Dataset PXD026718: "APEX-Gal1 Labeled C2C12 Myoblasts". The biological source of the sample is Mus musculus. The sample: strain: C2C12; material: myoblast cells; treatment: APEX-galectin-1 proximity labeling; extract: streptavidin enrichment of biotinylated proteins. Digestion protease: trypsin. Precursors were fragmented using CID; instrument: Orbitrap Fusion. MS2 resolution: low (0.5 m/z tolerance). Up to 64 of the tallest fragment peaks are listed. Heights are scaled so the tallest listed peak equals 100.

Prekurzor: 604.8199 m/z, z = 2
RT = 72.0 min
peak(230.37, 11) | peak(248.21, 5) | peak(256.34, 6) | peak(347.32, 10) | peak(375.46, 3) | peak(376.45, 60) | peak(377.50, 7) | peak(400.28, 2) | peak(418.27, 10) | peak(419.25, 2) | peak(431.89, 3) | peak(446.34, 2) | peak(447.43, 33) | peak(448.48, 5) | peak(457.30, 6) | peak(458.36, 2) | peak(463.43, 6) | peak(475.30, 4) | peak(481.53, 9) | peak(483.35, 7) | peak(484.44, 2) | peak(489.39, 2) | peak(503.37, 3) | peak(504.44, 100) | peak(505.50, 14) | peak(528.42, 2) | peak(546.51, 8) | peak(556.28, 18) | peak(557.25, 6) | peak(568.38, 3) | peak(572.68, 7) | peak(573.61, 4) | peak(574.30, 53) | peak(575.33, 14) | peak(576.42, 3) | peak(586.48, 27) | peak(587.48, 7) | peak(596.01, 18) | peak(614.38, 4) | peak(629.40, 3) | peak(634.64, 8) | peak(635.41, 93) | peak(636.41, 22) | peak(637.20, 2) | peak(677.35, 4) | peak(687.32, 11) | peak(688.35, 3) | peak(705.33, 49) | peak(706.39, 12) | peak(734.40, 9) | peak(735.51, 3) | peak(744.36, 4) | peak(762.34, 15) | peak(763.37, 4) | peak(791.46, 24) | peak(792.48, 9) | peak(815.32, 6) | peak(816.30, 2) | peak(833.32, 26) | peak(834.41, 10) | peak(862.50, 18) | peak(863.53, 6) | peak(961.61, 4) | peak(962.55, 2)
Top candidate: SC(+57.02)VAGVMGAK(+229.16) [almost certain]
Formula: C47[13C]4H90N13[15N]O15S2; Calculated monoisotopic mass: 1207.6256 Da; Error: -0.3 ppm; Cleavages seen: 8 of 9; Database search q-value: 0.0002
Peak annotations: b_2 (248.21) | b_3 (347.32) | y_1 (376.45) | y_1 isotope (377.50) | b_4-H2O (400.28) | b_4 (418.27) | b_4 isotope (419.25) | y_2 (447.43) | y_2 isotope (448.48) | b_5-H2O (457.30) | b_5-H2O isotope (458.36) | b_5 (475.30) | y_8++ (481.53) | y_3 (504.44) | y_3 isotope (505.50) | b_6-H2O (556.28) | b_6-H2O isotope (557.25) | b_6 (574.30) | b_6 isotope (575.33) | precursor-H2O++ (596.01) | y_4 (635.41) | y_4 isotope (636.41) | a_7 (677.35) | b_7-H2O (687.32) | b_7-H2O isotope (688.35) | b_7 (705.33) | b_7 isotope (706.39) | y_5 (734.40) | y_5 isotope (735.51) | b_8-H2O (744.36) | b_8 (762.34) | b_8 isotope (763.37) | y_6 (791.46) | y_6 isotope (792.48) | b_9-H2O (815.32) | b_9-H2O isotope (816.30) | b_9 (833.32) | b_9 isotope (834.41) | y_7 (862.50) | y_7 isotope (863.53) | y_8 (961.61) | y_8 isotope (962.55)